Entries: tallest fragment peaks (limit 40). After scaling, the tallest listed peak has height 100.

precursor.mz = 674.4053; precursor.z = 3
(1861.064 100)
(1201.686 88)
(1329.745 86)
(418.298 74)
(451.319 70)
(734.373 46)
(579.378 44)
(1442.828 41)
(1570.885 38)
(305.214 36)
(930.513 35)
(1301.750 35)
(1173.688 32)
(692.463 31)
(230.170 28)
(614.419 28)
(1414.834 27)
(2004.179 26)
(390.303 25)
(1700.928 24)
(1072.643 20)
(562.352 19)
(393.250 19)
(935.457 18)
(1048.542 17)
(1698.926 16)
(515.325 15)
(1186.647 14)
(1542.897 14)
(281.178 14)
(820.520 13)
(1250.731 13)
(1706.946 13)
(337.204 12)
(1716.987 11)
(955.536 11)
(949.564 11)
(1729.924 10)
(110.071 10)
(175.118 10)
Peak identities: 305.214 -> intact tag | 451.319 -> y1 | 515.325 -> b2-NH3 | 562.352 -> y2-NH3 | 579.378 -> y2 | 692.463 -> y3 | 820.520 -> y4 | 949.564 -> y5 | 1072.643 -> b7 | 1173.688 -> a8 | 1201.686 -> b8 | 1301.750 -> a9 | 1329.745 -> b9 | 1414.834 -> a10 | 1442.828 -> b10 | 1542.897 -> a11 | 1570.885 -> b11
Putative peptide: [TMTpro]-ARPQTTLEQLQK[TMTpro] (90%)
PTMs: a TMTpro tag on the N-terminus and a TMTpro tag on K12
Monoisotopic mass: 2020.1926 Da
Precursor mass error: +0.7 ppm
Matched intensity: 52%
Bond coverage: 5 of 11
Species: Mus musculus
Observed mass: 2020.194 Da
Cleavage: one end was not made by the enzyme

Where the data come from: The sample comes from Mus musculus. The sample: strain: C57BL/6J; genotype: wild type; mixed in run: ages 6, 15, 24 and 30 months. The enzyme used for digestion was trypsin. For these measurements the instrument was Orbitrap Fusion Lumos.